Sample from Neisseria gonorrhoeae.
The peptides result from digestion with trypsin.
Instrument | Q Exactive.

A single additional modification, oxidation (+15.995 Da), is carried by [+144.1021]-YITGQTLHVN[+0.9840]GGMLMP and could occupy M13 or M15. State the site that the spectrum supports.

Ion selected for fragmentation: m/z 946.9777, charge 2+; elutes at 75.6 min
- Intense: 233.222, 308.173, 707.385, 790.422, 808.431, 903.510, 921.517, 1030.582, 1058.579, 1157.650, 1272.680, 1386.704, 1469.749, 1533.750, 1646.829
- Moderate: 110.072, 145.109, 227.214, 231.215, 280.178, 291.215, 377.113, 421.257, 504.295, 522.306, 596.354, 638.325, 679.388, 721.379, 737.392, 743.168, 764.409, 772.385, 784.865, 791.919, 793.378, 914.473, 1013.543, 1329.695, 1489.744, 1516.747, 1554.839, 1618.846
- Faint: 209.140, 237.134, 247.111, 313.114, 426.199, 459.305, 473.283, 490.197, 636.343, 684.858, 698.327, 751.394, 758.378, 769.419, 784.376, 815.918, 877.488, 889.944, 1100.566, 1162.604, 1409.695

The modification is on M13: [+144.1021]-YITGQTLHVN[+0.9840]GGM[+15.9949]LMP. With the modification on M13 there is a fit to y2 at 247.111, b13 at 1533.750 and b14 at 1646.829; with it on M15 there is not.

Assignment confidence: fairly confident, 85%
Peak labels: Imm-H 110.072; intact tag 145.109; int HV-CO 209.140; int HV 237.134; y2 247.111; a1 280.178; b1 308.173; int N[+0.9840]GGM[+15.9949] 377.113; b2 421.257; b3-H2O 504.295; b3 522.306; a5 679.388; b12-H2O++ 684.858; b5 707.385; b13-H2O++ 758.378; y15-H2O++ 784.376; b6-H2O 790.422; b6 808.431; b7-H2O 903.510; b7 921.517; a8 1030.582; b8 1058.579; b9 1157.650; b10 1272.680; b11 1329.695; b12 1386.704; b13-CH4SO 1469.749; b13 1533.750; a14 1618.846; b14 1646.829